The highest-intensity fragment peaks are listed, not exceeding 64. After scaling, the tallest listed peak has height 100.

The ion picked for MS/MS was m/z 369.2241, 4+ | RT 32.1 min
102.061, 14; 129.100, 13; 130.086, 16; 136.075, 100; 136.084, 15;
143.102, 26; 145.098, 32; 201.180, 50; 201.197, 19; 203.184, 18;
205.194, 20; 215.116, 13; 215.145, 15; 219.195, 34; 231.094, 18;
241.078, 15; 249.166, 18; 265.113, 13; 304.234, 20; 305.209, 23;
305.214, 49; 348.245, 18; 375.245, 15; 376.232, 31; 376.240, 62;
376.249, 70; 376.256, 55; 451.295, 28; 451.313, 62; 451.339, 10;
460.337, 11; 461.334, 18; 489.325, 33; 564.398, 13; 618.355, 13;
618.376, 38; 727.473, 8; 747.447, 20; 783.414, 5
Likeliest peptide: (itraq8)-ALEEYLK(itraq8)
Estimated probability: 0.50
Competing matches: (itraq8)-AIEEYLK(itraq8) (0.50)
The sequence fits with Ile and with Leu.
Neutral mass: 1472.867 Da
Ion assignments (first sequence): {"imm. Y": 136.075, "cleaved tag": 305.214, "a(1)": 348.245, "b(1)": 376.249, "y(1)": 451.313, "a(2)": 461.334, "b(2)": 489.325, "y(2)": 564.398, "b(3)": 618.376, "y(3)": 727.473, "b(4)": 747.447}

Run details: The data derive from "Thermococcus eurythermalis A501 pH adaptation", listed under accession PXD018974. Taxonomy: Thermococcus eurythermalis. Sample conditions: strain: A501; material: cells; medium: Thermococcales rich medium; time: mid-exponential phase; mixed conditions: pH 4, pH 7 (control), pH 9; genome: CP008887-CP008888. The protease here was trypsin. Spectra were acquired on TripleTOF 5600.